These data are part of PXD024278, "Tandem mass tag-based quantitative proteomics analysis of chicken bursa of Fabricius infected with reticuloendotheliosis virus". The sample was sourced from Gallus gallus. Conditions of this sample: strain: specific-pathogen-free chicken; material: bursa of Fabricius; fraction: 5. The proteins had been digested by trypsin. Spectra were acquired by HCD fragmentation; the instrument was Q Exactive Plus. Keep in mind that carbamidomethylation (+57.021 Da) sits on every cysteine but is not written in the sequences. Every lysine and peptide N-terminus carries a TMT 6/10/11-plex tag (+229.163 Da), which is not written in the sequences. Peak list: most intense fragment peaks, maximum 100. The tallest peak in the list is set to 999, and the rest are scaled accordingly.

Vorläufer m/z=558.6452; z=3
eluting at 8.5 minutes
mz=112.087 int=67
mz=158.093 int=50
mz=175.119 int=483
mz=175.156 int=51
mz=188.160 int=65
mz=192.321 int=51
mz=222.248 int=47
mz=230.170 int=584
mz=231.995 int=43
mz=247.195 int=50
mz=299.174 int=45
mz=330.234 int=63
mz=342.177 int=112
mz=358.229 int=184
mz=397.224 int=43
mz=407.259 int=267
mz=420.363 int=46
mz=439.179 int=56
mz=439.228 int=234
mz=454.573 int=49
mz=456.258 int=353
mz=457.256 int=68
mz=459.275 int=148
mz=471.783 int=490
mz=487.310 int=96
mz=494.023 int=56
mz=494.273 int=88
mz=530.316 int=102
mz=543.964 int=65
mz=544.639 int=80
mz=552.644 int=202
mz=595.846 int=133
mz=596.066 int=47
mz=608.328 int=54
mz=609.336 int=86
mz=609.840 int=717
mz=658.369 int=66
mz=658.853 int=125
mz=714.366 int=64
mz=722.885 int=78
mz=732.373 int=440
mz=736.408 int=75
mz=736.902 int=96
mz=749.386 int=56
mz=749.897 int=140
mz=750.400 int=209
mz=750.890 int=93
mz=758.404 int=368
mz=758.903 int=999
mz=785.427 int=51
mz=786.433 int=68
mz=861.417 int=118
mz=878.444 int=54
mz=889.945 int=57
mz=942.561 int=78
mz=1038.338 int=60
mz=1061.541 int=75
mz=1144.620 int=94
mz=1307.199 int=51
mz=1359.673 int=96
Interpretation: QTASDEKPPSR (very high)
Elemental formula: C65[13C]8H122N18[15N]2O24
Monoisotopic mass: 1672.9150 Da
Matched intensity: 60%
Bond coverage: 8 of 10
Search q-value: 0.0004
Labelled peaks: Imm-R-NH3 at 112.087, y1-NH3 at 158.093, y1 at 175.119, whole tag at 230.170, a1 at 330.234, y3-NH3 at 342.177, b1 at 358.229, y5++ at 407.259, y4-NH3 at 439.228, y4 at 456.258, b2 at 459.275, y6++ at 471.783, internal EK at 487.310, b3 at 530.316, parent-H2O+++ at 552.644, y9++ at 608.328, b7++ at 609.840, b8++ at 658.369, y10++ at 658.853, b5-H2O at 714.366, b5 at 732.373, b10++ at 750.400, b6 at 861.417, y6 at 942.561, y8 at 1144.620